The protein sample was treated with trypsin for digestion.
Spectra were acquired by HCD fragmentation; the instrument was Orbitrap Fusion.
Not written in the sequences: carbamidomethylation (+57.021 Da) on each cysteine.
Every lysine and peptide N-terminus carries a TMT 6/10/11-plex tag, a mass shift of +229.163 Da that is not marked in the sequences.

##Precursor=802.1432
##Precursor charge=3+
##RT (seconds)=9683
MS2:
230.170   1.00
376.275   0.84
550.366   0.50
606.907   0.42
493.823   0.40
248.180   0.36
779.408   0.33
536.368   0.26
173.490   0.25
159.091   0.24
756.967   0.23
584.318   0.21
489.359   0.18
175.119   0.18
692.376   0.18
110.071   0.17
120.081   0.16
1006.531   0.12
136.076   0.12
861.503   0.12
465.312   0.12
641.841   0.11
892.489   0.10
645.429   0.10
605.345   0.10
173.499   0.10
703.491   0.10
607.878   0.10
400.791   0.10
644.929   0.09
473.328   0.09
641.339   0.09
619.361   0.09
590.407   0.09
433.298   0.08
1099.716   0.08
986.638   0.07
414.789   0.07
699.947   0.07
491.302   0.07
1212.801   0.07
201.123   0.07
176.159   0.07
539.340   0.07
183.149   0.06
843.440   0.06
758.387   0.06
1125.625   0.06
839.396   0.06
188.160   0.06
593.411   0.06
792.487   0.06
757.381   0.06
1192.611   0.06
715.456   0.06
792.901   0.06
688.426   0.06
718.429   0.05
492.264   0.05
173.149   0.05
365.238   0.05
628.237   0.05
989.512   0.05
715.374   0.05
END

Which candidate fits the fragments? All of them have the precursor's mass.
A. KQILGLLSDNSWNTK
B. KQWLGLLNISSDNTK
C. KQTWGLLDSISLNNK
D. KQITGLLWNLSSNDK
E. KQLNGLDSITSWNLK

D. Number of matched b and y ions: 2 for A, 1 for B, 1 for C, 18 for D and 3 for E.

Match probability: 0.99
Marked peaks: imm(W) (159.09), internal-LS (201.12), intact tag (230.17), y(1) (376.28), b(3)^2 (414.79), b(4)^2 (465.31), y(2) (491.30), b(5)^2 (493.82), b(6)^2 (550.37), y(3) (605.35), b(7)^2 (606.91), y(4) (692.38), b(8)^2 (699.95), b(9)^2 (756.97), y(5) (779.41), y(6) (892.49), b(5) (986.64), y(7)-17 (989.51), y(7) (1006.53), b(6) (1099.72), y(8) (1192.61), b(7) (1212.80)